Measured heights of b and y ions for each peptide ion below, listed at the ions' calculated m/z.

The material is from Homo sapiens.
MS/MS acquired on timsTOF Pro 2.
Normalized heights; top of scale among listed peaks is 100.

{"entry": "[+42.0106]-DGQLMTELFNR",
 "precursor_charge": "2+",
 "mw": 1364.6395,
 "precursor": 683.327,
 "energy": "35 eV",
 "mz": [549.314, 587.249, 678.357, 688.297, 779.405, 817.340],
 "rel_int": [46, 45, 39, 56, 100, 29],
 "assignment": ["y4", "b5", "y5", "b6", "y6", "b7"]}

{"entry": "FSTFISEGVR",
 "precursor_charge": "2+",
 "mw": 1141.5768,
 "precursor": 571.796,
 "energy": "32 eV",
 "mz": [235.108, 460.251, 483.224, 547.283, 660.367, 807.436, 908.484, 995.516],
 "rel_int": [24, 22, 23, 100, 75, 47, 45, 17],
 "assignment": ["b2", "y4", "b4", "y5", "y6", "y7", "y8", "y9"]}

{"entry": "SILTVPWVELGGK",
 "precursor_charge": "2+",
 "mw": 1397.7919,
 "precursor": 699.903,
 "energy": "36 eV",
 "mz": [314.207, 374.240, 415.255, 503.282, 514.324, 602.351, 788.430, 885.483, 984.551, 1085.599, 1198.683],
 "rel_int": [55, 50, 26, 25, 39, 42, 27, 100, 5, 33, 55],
 "assignment": ["b3", "y4", "b4", "y5", "b5", "y6", "y7", "y8", "y9", "y10", "y11"]}